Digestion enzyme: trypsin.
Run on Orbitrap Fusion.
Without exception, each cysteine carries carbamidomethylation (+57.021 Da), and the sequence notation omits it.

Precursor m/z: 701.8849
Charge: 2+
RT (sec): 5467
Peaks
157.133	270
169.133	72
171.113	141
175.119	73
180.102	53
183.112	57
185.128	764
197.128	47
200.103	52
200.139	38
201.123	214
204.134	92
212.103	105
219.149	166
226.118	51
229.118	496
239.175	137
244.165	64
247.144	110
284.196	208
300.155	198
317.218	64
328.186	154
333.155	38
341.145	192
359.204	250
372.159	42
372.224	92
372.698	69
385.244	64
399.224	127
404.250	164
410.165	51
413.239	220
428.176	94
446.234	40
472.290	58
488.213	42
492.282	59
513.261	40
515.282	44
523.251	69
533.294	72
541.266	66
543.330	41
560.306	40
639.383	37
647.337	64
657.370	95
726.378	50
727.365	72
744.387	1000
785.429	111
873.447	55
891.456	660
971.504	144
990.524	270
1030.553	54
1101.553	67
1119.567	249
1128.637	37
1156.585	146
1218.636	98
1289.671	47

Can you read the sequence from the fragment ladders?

Precursor at m/z 701.8849 and 2+, hence neutral mass 1401.755 Da.

Beginning at water plus a proton (19.018), read the y ions from the C-terminus:
y2 204.134: +185.116 = a mass that would fit G + K
y3 317.218: +113.084 = L/I
y4 404.250: +87.032 = S
y5 533.294: +129.044 = E
y6 647.337: +114.043 = N
y7 744.387: +97.050 = P
y8 891.456: +147.069 = F
y9 990.524: +99.068 = V
y10 1119.567: +129.043 = E
y11 1218.636: +99.069 = V
y12 1289.671: +71.035 = A
Gap between the last y ion and the whole peptide (MH+): 113.09 = L/I

Start at 1.007 (a proton) and follow the b series from the N-terminus:
b2 185.128: +184.121 = a mass that would fit A + L/I
b3 284.196: +99.068 = V
b4 413.239: +129.043 = E

Putting the steps together: LAVEVFPNESL[185.116]. This is not a full sequence. I and L are not distinguished.

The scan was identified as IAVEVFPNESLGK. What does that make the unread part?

Gap 185.116 -> GK (185.116)
Calculated mass 1401.750 Da; observed 1401.755 Da.

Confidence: firm, 99%
Ions assigned:
157.133: a2
171.113: int AV
183.112: int SL-H2O
185.128: b2
201.123: int SL
204.134: y2
212.103: int PN
219.149: int VF-CO
229.118: int VE
247.144: int VF
284.196: b3
300.155: int AVE
317.218: y3
328.186: int VEV
341.145: int PNE
372.698: y7++
385.244: a4
399.224: int AVEV
404.250: y4
413.239: b4
428.176: int PNES
446.234: y8++
488.213: int FPNE
515.282: y5-H2O
533.294: y5
647.337: y6
726.378: y7-H2O
727.365: y7-NH3
744.387: y7
873.447: y8-H2O
891.456: y8
990.524: y9
1101.553: y10-H2O
1119.567: y10
1218.636: y11
1289.671: y12